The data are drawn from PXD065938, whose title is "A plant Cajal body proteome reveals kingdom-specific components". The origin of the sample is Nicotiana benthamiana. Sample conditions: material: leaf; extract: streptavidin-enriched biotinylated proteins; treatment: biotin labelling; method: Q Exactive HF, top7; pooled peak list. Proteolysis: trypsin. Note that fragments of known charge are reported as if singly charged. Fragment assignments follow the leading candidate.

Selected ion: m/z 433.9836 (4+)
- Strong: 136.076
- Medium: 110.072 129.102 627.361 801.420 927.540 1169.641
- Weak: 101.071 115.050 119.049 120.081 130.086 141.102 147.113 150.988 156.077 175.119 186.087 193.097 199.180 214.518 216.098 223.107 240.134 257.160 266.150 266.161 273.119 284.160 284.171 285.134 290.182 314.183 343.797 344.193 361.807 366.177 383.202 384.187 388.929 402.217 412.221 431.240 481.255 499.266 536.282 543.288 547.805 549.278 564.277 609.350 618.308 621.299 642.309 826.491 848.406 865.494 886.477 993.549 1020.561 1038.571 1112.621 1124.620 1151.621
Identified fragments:
- y1+, 147.113
- y2+, 284.171
- y3+, 431.240
- y6+, 826.491
- y7+, 927.540
- y9+, 1112.621
- y10+, 1169.641
- b2+, 257.160
- b3+, 344.193
- b5+, 564.277
- b6+, 621.299
- y1-H2O+, 129.102
- y1-NH3+, 130.086
- y2-H2O+, 266.161
- y8-NH3+, 1038.571
- y9-H2O++, 547.805
- y10-H2O+, 1151.621
- b2-NH3+, 240.134
- b2-H2O++, 120.081
- b4-H2O+, 383.202
- b4-NH3+, 384.187
- a5+, 536.282
- internal-GG, 115.050
- internal-GQ, 186.087
- internal-QS, 216.098
- internal-QSG, 273.119
- internal-FH, 285.134
- imm(Q), 101.071
- imm(H), 110.072
- imm(Y), 136.076
Candidate: KQSGYGGQTK[Carbamidomethyl]PIFHK
Posterior probability: 70%
Alternatives: other (30%)
Precursor neutral mass: 1731.905 Da